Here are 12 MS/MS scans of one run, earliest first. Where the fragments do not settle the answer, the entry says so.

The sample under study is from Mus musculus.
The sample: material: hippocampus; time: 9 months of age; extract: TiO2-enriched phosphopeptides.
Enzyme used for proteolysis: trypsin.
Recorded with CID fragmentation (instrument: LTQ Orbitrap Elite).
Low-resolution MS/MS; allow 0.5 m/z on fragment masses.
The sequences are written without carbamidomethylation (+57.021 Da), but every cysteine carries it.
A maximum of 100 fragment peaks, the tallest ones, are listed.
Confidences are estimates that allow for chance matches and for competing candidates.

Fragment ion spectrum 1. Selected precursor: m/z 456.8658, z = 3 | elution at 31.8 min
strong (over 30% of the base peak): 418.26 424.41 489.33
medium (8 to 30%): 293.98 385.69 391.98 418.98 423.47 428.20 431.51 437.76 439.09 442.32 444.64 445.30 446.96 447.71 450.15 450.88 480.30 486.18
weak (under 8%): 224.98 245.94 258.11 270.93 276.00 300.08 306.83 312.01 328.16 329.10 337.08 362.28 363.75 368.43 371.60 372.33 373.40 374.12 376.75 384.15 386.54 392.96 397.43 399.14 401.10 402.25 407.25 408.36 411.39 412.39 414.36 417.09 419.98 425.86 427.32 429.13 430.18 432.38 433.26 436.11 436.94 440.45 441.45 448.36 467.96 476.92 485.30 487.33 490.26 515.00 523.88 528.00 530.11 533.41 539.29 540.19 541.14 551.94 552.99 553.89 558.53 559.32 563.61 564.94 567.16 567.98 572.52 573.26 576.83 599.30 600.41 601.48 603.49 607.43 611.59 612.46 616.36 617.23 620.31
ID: HSS(ph)PSGHLSHSR
Est. probability: 0.70
Alternative assignments: HSSPS(ph)GHLSHSR (confidence 0.25)
Positional isomers that this scan does not fully resolve.
Peak annotations for the first candidate: b3-H3PO4 293.98; b7^2+ 385.69; b3 391.98; b3 isotope 392.96; y3 399.14; p-H3PO4^3+ 424.41; b8^2+ 442.32; p-H2O^3+ 450.88; y4 486.18; y4 isotope 487.33; y9^2+ 489.33; y5 599.30; y5 isotope 600.41

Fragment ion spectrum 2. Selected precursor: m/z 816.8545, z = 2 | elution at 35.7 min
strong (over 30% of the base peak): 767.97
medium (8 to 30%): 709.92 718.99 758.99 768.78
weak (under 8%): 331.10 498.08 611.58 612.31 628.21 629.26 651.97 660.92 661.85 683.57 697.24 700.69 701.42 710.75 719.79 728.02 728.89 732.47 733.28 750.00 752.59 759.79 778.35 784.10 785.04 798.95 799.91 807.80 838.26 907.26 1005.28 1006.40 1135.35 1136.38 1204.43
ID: VDGKLDS(ph)PSRS(ph)PSK
Est. probability: 0.70
Alternative assignments: VDGKLDS(ph)PS(ph)RSPSK (confidence 0.15); another sequence or form (confidence 0.15)
Positional isomers that this scan does not fully resolve.
Peak annotations for the first candidate: b6 628.21; b6 isotope 629.26; y12-H3PO4^2+ 660.92; b7-H3PO4 697.24; y12^2+ 709.92; p-H3PO4^2+ 767.97; p-H2O^2+ 807.80; y8-H3PO4 907.26; y8 1005.28; y8 isotope 1006.40; b11-H3PO4 1204.43

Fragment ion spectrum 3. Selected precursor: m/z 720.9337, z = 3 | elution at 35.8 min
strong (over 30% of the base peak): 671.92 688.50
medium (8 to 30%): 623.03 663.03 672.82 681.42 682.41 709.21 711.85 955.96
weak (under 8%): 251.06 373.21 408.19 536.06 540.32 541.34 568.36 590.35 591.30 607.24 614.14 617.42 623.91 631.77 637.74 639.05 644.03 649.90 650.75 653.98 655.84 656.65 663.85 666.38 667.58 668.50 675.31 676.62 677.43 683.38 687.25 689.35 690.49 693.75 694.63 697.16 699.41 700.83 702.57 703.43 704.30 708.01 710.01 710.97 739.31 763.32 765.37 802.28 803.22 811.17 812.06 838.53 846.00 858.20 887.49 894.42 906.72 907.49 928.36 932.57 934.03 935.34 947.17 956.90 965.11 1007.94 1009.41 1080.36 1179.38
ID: LHHYDERS(ph)DGESDS(ph)PEK
Est. probability: 0.80
Alternative assignments: LHHYDERS(ph)DGES(ph)DSPEK (confidence 0.15)
Positional isomers that this scan does not fully resolve.
Peak annotations for the first candidate: b2 251.06; b9^2+ 617.42; b5 666.38; p-H3PO4^3+ 688.50; y12-H2O^2+ 739.31; b14-H3PO4^2+ 846.00; y14^2+ 887.49; y15^2+ 955.96

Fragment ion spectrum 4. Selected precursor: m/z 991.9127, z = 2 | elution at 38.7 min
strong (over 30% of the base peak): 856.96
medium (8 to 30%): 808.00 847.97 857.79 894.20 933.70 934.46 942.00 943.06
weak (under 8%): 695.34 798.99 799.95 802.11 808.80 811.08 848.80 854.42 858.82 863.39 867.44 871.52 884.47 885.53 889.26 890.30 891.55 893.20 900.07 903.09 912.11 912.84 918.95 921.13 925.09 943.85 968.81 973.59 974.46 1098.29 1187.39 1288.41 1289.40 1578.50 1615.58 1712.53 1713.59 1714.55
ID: AAQPPTETAESS(ph)QAEEEK
Est. probability: 0.75
Alternative assignments: AAQPPTETAES(ph)SQAEEEK (confidence 0.25)
Positional isomers that this scan does not fully resolve.
Peak annotations for the first candidate: y15-H3PO4^2+ or y14^2+ 808.00; y15-H2O^2+ 847.97; y15^2+ 856.96; y8-H3PO4 889.26; y8-H3PO4 isotope 890.30; y7 900.07; y16^2+ 921.13; p-H3PO4^2+ 943.06; y11 1288.41; y11 isotope 1289.40; y15 1712.53; y15 isotope 1713.59

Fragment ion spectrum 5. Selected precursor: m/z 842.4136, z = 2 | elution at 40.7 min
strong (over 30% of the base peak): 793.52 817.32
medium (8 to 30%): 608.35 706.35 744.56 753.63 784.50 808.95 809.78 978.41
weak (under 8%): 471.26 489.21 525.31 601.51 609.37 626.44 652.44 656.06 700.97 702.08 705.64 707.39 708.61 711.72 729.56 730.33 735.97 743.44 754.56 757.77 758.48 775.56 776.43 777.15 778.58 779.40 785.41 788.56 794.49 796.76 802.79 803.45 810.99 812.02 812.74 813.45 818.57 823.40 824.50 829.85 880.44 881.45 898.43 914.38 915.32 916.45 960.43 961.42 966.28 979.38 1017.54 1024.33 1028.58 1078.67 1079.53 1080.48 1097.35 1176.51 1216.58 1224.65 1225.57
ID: VAVVRT(ph)PPKS(ph)PSASK
Est. probability: 0.55
Alternative assignments: VAVVRT(ph)PPKSPSAS(ph)K (confidence 0.30); VAVVRT(ph)PPKSPS(ph)ASK (confidence 0.10)
Positional isomers that this scan does not fully resolve.
Peak annotations for the first candidate: y5 489.21; b6-H3PO4 608.35; b6 706.35; b6 isotope 707.39; y7 784.50; p-H3PO4^2+ 793.52; b7 803.45; y9-H3PO4 880.44; y9-H2O 960.43; y9 978.41; y9 isotope 979.38

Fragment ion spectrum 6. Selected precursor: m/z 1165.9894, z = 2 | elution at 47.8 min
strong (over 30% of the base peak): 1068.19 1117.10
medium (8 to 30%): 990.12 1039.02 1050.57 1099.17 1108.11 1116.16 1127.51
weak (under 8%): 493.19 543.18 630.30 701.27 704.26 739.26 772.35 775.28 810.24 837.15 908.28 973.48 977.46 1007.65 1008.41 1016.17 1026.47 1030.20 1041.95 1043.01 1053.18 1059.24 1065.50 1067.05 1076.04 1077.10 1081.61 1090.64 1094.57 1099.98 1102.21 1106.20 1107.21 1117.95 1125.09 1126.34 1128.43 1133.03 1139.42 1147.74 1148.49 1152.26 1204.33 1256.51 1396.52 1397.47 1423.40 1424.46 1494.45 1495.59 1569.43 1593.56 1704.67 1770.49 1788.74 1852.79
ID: SS(ph)PKEEVAS(ph)EPEEAASPTTPK
Est. probability: 0.70
Alternative assignments: S(ph)SPKEEVAS(ph)EPEEAASPTTPK (confidence 0.25)
Positional isomers that this scan does not fully resolve.
Peak annotations for the first candidate: y5 543.18; y6 630.30; b7-H3PO4 739.26; y8 772.35; b8-H3PO4 810.24; y19-H3PO4^2+ or y18^2+ 990.12; y19^2+ 1039.02; b10-H3PO4 1106.20; p-H3PO4^2+ 1117.10; y11 1127.51; y11 isotope 1128.43; y14-H3PO4 1396.52; y14 1494.45; y15-H3PO4 1495.59; b16-H2O 1770.49

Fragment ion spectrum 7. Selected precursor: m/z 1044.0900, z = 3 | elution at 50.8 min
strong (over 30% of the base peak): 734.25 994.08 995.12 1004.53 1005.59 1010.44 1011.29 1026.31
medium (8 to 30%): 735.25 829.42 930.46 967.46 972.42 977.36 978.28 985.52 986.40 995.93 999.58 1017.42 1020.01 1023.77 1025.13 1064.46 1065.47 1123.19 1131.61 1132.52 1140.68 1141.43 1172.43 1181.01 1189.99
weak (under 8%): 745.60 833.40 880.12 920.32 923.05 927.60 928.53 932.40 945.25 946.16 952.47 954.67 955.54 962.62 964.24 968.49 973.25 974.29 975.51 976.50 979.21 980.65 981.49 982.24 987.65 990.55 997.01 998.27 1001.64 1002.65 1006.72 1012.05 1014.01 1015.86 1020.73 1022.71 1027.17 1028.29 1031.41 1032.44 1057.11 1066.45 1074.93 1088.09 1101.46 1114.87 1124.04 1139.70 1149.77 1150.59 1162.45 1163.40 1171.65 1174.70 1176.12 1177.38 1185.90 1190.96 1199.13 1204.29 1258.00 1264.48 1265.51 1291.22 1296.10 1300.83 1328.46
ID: EDKS(ph)PSEESTTTTS(ph)PESISGSVPSSGSSGR
Est. probability: 0.70
Alternative assignments: EDKSPS(ph)EESTTTTS(ph)PESISGSVPSSGSSGR (confidence 0.10); another sequence or form (confidence 0.20)
Positional isomers that this scan does not fully resolve.
Peak annotations for the first candidate: y8 734.25; y8 isotope 735.25; y17^2+ 829.42; y9 833.40; y10 920.32; y19^2+ 930.46; y11 or b17^2+ 977.36; b8 982.24; p-H3PO4^3+ 1011.29; y12 1064.46; y12 isotope 1065.47; b22-H2O^2+ 1189.99; y14 1264.48; y14 isotope 1265.51

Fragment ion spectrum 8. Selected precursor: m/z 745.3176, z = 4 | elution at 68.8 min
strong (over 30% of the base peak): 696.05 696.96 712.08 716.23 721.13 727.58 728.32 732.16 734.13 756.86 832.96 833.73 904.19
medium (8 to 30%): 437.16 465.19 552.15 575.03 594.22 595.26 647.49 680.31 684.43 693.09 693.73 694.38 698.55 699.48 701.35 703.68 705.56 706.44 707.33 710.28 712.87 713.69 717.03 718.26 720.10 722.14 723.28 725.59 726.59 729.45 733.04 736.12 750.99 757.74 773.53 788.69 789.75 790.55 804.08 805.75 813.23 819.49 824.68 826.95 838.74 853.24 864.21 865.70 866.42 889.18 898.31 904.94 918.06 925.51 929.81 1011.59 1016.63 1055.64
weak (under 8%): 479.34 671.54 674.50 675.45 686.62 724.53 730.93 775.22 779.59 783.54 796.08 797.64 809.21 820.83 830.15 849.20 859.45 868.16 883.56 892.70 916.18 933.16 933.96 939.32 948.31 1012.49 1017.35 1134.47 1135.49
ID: YSDVEVPASVTGHSFASDGDSGTCS(ph)PLR
Est. probability: 0.95
Peak annotations: b4 465.19; y4 552.15; b5 594.22; b6 693.09; y5 712.08; p-H3PO4^4+ 721.13; y14^2+ 775.22; b15^2+ 788.69; y6 813.23; b18^2+ 925.51; b9 948.31; b20^2+ 1011.59

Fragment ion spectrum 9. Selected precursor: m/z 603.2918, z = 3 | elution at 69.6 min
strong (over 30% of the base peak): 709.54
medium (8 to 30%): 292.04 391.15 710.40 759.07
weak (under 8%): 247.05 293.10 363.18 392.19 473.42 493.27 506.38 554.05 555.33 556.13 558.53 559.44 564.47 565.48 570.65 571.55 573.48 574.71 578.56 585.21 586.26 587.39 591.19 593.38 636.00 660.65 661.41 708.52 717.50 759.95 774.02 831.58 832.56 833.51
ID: SGFVPNVVHSS(ph)EEVIK
Est. probability: 0.50
Alternative assignments: SGFVPNVVHS(ph)SEEVIK (confidence 0.40)
Positional isomers that this scan does not fully resolve.
Peak annotations for the first candidate: b3 292.04; a4 363.18; b4 391.15; b4 isotope 392.19; b6-NH3 585.21; y12^2+ 709.54; y13^2+ 759.07; y14^2+ 832.56

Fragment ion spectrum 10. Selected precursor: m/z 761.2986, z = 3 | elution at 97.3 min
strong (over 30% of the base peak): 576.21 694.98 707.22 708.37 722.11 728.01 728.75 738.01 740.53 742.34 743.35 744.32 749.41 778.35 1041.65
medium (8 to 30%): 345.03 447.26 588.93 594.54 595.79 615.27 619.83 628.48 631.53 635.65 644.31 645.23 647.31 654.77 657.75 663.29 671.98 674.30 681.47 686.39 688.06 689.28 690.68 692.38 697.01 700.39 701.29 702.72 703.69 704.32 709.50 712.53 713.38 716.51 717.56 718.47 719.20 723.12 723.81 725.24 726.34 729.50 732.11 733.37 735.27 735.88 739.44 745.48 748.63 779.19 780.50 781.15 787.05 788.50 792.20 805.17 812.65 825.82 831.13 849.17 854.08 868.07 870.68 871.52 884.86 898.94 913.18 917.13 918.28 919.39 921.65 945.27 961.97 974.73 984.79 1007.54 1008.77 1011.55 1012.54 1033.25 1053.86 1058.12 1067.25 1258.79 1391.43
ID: S(ph)PESLSS(ph)PAMEDLAMEWGGK
Est. probability: 0.35
Alternative assignments: S(ph)PES(ph)LSSPAMEDLAMEWGGK (confidence 0.25); SPES(ph)LSS(ph)PAMEDLAMEWGGK (confidence 0.10); SPESLS(ph)S(ph)PAMEDLAMEWGGK (confidence 0.10); another sequence or form (confidence 0.20)
Positional isomers that this scan does not fully resolve.
Peak annotations for the first candidate: y4 447.26; y5 576.21; b12-H3PO4^2+ 647.31; y6-H2O 689.28; b13-H3PO4^2+ 703.69; y6 707.22; p-H3PO4^3+ 728.75; b14-H3PO4^2+ 739.44; y7 778.35; y7 isotope 779.19; b14^2+ 788.50; b15^2+ 854.08; b9-H3PO4 or b16^2+ 918.28; b8 945.27; b17^2+ 1011.55; y19^2+ 1058.12; b12 1391.43

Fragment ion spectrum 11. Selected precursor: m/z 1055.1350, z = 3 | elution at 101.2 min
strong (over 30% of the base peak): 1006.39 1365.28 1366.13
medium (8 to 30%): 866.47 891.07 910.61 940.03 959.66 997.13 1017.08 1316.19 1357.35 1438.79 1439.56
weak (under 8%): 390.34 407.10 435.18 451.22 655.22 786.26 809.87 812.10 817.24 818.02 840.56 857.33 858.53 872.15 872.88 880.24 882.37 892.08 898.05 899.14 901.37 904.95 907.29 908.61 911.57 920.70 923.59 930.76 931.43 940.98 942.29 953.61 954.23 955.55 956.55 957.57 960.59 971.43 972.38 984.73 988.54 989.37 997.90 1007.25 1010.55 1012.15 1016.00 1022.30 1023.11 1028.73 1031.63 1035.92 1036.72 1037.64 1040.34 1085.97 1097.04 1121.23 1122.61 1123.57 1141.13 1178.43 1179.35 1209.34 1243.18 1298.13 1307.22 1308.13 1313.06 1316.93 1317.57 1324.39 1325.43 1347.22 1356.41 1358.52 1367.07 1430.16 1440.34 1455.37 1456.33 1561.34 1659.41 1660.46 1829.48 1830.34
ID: SSLFPFEDAFLDDSHGDQALSSGLSS(ph)PTR
Est. probability: 0.65
Alternative assignments: SSLFPFEDAFLDDSHGDQALSSGLS(ph)SPTR (confidence 0.15); SSLFPFEDAFLDDSHGDQALSS(ph)GLSSPTR (confidence 0.10)
Positional isomers that this scan does not fully resolve.
Peak annotations for the first candidate: b4 435.18; y16^2+ 840.56; y8-H2O 866.47; y17^2+ 898.05; y25^3+ 910.61; y18^2+ 955.55; y26^3+ 959.66; y9 971.43; y9 isotope 972.38; y27^3+ 997.13; y19^2+ 1012.15; y20-H3PO4^2+ 1036.72; y21^2+ 1121.23; y23^2+ 1243.18; y25-H3PO4^2+ 1316.19; y25^2+ 1365.28; y26^2+ 1438.79

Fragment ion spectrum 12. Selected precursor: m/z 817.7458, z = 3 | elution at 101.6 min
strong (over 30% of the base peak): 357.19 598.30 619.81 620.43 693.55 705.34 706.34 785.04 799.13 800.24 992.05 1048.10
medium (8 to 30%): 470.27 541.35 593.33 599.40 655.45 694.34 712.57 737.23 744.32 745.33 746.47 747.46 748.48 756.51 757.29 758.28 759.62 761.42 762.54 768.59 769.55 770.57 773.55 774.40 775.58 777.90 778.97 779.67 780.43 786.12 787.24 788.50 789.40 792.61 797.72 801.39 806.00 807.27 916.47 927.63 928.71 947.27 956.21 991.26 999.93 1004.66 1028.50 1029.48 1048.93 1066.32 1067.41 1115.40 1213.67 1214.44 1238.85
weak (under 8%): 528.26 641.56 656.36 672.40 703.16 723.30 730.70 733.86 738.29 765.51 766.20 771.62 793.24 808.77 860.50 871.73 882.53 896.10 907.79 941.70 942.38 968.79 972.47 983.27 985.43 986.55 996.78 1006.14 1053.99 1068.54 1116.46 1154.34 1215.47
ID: VIST(ph)PPT(ph)PIFPISDDIGAIPIK
Est. probability: 0.40
Alternative assignments: VIS(ph)T(ph)PPTPIFPISDDIGAIPIK (confidence 0.25); VIS(ph)TPPT(ph)PIFPISDDIGAIPIK (confidence 0.20)
Positional isomers that this scan does not fully resolve.
Peak annotations for the first candidate: y3 357.19; y4 470.27; y5 541.35; y6 598.30; y6 isotope 599.40; y12^2+ 619.81; y13^2+ 693.55; b12^2+ 712.57; p-H3PO4^3+ 785.04; b16^2+ 927.63; b18-H3PO4^2+ 942.38; b17^2+ 956.21; y10 1028.50; b19^2+ 1048.10; b9 1066.32; b9 isotope 1067.41; b10-H3PO4 1115.40; b10-H3PO4 isotope 1116.46